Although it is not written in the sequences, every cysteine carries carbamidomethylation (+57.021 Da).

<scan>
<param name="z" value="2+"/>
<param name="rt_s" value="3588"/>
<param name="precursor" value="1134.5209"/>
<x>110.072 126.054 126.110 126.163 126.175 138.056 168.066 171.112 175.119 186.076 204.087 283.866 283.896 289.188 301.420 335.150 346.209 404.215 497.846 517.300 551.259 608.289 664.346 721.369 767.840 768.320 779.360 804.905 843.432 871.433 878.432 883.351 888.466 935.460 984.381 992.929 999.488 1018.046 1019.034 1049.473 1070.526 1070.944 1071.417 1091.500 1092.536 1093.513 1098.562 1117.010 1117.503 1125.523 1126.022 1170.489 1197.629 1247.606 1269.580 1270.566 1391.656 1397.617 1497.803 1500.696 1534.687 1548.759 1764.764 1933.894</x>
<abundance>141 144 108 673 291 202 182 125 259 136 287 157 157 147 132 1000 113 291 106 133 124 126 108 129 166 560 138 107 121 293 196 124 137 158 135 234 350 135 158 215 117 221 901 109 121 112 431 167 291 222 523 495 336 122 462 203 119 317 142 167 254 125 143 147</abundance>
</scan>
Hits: {"GILGYTEHQVVSTDFNGDCR": "near certain"}
Monoisotopic mass: 2267.0277 Da; Matched intensity: 45%; Backbone bonds with an ion: 11 of 19; Protein: Glyceraldehyde-3-phosphate dehydrogenase (gapdh, Q5XJ10); Protein's organism: Danio rerio; Observed mass: 2267.027 Da
Interpreted peaks:
175.119 y1
335.150 y2
984.381 y8
1071.417 y9
1170.489 y10
1397.617 y12
1534.687 y13
767.840 y13^2
1764.764 y15
992.929 y17^2
1049.473 y18^2
171.112 b2
871.433 b8
999.488 b9
1098.562 b10
1197.629 b11
1933.894 b18
1125.523 parent-H2O^2
1126.022 parent-NH3^2
110.072 H immonium

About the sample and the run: Sample origin: Danio rerio. Experimental condition: material: gastrointestinal tract. Digestion enzyme: trypsin. MS/MS on Q Exactive HF, fragmentation by HCD.